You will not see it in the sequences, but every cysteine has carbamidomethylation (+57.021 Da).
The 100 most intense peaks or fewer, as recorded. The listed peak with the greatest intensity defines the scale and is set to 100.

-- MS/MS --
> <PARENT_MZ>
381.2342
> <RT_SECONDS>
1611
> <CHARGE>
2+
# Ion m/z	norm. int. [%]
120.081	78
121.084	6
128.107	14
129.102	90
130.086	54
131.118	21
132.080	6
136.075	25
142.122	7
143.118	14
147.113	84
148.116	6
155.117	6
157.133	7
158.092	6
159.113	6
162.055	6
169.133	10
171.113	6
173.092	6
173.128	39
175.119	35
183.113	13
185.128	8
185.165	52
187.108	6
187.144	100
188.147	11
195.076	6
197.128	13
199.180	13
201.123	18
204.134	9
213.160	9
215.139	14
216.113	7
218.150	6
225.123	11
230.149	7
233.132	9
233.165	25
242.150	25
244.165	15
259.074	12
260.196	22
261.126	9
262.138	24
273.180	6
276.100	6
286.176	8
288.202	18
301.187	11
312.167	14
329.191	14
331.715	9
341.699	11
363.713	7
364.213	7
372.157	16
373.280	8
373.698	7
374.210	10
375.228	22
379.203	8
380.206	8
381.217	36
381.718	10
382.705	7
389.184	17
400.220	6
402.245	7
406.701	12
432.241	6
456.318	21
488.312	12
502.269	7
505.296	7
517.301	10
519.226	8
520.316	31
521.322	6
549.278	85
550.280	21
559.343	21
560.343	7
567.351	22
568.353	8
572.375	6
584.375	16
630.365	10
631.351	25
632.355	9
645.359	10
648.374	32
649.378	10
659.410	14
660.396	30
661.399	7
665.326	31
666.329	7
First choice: AIGYPLK [about even]
Identified fragments: 129.102 [y1-H2O+] | 147.113 [y1+] | 130.086 [y1-NH3+] | 520.316 [y4+] | 242.150 [b3+] | 136.075 [immonium Y] | 260.196 [y2+] | 185.128 [b2+] | 157.133 [a2+] | 502.269 [b5+] | 521.322 [y4+ iso1] | 148.116 [y1+ iso1]

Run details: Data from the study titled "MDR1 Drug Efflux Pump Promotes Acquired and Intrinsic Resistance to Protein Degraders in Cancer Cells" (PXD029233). The specimen is from Homo sapiens. The sample: strain: SUM159; material: cancer cells; resistance: MZ1-resistant; extract: total proteome. The proteins underwent trypsin digestion. Note that fragmentation was by HCD.